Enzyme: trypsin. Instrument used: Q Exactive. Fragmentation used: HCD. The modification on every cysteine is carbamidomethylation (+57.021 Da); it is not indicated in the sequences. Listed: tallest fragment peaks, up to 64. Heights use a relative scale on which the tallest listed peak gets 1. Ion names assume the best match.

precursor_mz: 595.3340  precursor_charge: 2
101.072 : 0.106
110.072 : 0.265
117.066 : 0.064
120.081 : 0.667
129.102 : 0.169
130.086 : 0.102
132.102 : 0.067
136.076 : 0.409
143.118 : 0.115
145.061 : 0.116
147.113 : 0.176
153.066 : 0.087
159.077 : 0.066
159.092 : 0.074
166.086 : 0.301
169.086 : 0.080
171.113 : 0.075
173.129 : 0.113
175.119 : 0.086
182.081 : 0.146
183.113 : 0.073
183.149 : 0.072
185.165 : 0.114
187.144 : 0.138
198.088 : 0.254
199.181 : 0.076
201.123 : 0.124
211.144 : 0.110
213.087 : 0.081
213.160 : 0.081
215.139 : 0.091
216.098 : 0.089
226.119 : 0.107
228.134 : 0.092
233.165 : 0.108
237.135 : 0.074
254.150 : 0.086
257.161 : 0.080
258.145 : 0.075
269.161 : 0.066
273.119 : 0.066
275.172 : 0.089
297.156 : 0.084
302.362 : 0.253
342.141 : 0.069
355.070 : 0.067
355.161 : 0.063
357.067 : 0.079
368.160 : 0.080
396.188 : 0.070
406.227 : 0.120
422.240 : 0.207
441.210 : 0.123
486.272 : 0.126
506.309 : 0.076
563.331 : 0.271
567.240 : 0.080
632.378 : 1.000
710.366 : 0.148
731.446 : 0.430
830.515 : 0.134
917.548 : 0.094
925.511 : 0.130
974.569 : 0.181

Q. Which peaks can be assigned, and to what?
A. 147.113 is y1 +K, 275.172 is y2 +Q, 422.240 is y3 +F, 632.378 is y5 +PL, 731.446 is y6 +V, 830.515 is y7 +V, 917.548 is y8 +S, 974.569 is y9 +G, 145.061 is b2 +GS, 216.098 is b3 +A, 273.119 is b4 +G, 129.102 is y1-H2O, 130.086 is y1-NH3, 257.161 is y2-H2O, 258.145 is y2-NH3, 198.088 is b3-H2O, 342.141 is b5-H2O, 441.210 is b6-H2O, 117.066 is a2, 159.077 is int. SA, 183.149 is int. PL-CO, 211.144 is int. PL, 486.272 is int. PLFQ, 101.072 is immonium Q, 120.081 is immonium F

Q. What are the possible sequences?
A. GSAGSVVPLFQK
Confidence: 99%

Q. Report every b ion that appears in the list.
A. b2, b3 and b4.

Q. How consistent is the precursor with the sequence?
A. From the calculated m/z, 595.3324, an error of +2.7 ppm follows.